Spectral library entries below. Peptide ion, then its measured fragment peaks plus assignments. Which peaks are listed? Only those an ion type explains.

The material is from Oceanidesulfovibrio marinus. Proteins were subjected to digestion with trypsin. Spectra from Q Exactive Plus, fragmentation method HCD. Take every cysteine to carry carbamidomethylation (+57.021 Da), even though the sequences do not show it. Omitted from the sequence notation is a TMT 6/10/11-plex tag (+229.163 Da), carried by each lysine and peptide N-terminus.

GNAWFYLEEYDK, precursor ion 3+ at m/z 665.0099
102.055 7 Imm-E
120.081 34 Imm-F
136.076 100 Imm-Y
159.092 9 Imm-W
215.139 5 int LE-CO
230.170 30 whole tag
241.082 5 int EE-H2O
243.134 11 int LE
249.159 8 int YL-CO
259.092 7 int EE
277.154 6 int YL
376.275 52 y1
472.270 13 b3
491.302 37 y2
630.356 6 a4
654.365 34 y3
658.351 31 b4
777.422 6 a5
783.407 18 y4
805.418 53 b5
894.438 5 y5-H2O
912.451 15 y5
940.487 5 a6
968.482 26 b6
1081.568 4 b7
P(correct): 99%

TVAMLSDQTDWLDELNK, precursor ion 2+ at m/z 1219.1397
230.170 100 whole tag
331.217 45 b1
376.275 83 y1
430.285 66 b2
490.318 50 y2
501.322 82 b3
603.402 35 y3
632.363 85 b4
732.445 77 y4
745.446 67 b5
832.482 22 b6
847.471 42 y5
947.506 63 b7
960.553 19 y6
1075.565 13 b8
1146.635 59 y7
1210.134 44 precursor-H2O²⁺
1210.633 73 precursor-NH3²⁺
1261.663 19 y8
1291.638 48 b10
1362.708 14 y9
1490.764 17 y10
1491.769 18 y10+i
1692.829 34 y12
1705.842 17 b13
1706.834 22 b13+i
P(correct): 99%

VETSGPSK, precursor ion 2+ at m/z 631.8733
230.170 100 whole tag
301.243 29 a1
329.238 57 b1
376.275 16 y1
430.284 9 a2
458.280 36 b2
559.325 14 b3
560.361 22 y3
617.381 24 y4
622.867 20 precursor-H2O²⁺
646.361 16 b4
703.382 15 b5
704.413 16 y5
805.461 25 y6
934.503 31 y7
P(correct): 99%